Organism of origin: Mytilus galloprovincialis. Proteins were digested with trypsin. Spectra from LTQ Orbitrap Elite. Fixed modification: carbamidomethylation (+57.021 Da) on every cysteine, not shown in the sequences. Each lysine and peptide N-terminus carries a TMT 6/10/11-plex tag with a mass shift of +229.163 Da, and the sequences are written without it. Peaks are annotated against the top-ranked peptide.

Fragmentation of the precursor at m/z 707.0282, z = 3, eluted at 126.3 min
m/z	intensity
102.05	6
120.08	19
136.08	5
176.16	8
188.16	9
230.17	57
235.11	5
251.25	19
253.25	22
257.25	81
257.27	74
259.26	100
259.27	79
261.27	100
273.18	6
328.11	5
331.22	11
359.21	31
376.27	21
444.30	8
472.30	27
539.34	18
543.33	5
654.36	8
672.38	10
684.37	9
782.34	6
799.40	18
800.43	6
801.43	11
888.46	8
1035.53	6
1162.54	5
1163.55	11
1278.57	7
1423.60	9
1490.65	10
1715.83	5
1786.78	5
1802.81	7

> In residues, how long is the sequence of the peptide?
It has 13 residues.

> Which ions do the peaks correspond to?
102.05 [E immonium], 120.08 [F immonium], 136.08 [Y immonium], 230.17 [intact tag], 328.11 [int. PDD], 331.22 [a1], 359.21 [b1], 376.27 [y1], 444.30 [a2], 472.30 [b2], 539.34 [y2], 654.36 [y3], 684.37 [b4], 799.40 [b5], 801.43 [y4], 888.46 [y5], 1035.53 [y6]

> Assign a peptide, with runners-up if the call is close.
ELPDDERFSFDYK
Estimated probability: 99%
Close rivals: none found

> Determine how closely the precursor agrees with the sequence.
The theoretical value, m/z 707.0298, yields a relative error of -2.2 ppm.

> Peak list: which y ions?
y1, y2, y3, y4, y5 and y6.

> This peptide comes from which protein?
Arachidonate 5-lipoxygenase (MGAL_10B062342, A0A8B6CA31), residues 156 to 168.